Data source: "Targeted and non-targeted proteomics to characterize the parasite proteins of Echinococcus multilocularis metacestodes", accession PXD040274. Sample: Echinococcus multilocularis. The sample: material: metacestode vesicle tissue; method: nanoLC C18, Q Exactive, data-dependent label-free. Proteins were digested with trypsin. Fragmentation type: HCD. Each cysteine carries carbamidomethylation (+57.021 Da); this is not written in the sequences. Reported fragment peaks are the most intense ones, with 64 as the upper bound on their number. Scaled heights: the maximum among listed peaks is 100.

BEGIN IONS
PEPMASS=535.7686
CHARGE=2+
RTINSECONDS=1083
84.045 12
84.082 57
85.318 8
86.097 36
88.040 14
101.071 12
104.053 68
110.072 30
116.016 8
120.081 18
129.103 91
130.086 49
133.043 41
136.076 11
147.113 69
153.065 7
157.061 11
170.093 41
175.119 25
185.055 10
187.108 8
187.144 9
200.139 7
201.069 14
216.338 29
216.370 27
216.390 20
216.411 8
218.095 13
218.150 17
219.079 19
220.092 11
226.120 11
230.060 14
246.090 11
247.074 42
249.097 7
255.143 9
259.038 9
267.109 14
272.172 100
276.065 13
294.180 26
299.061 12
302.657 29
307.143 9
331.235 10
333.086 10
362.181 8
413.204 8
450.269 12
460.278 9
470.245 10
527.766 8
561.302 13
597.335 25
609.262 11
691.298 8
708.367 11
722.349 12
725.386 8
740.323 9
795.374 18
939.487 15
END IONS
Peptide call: MDVQHEIAK - 99%
PTMs: none
Formula: C45H75N13O15S
Share of listed intensity explained: 47%
Organism: Echinococcus multilocularis
Peak labels: 84.045 [imm E-18], 84.082 [imm K-17], 86.097 [imm L/I], 88.040 [imm D], 101.071 [imm Q], 104.053 [imm M], 110.072 [imm H], 129.103 [y1-18], 130.086 [y1-17], 147.113 [y1], 200.139 [y2-18], 218.150 [y2], 219.079 [a2], 247.074 [b2], 331.235 [y3], 460.278 [y4], 470.245 [y8^2], 597.335 [y5], 708.367 [y6-17], 725.386 [y6], 939.487 [y8]